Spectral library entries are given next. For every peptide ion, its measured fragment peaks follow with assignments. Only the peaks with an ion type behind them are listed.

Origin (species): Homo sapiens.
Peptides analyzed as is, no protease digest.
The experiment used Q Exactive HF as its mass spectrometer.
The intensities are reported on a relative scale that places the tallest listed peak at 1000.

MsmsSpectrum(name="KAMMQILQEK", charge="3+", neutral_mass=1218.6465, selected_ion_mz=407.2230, peaks={86.097: (1000, "Imm-L/I"), 129.102: (218, "y1-H2O"), 104.053: (149, "Imm-M"), 517.297: (76, "y4"), 101.071: (70, "Imm-Q"), 147.113: (60, "y1"), 130.087: (40, "y1-NH3"), 386.201: (39, "y3-H2O"), 331.176: (38, "b3"), 258.146: (38, "y2-H2O"), 462.223: (36, "b4"), 276.156: (32, "y2"), 387.188: (32, "y3-NH3")})
Chance of being right: 0.99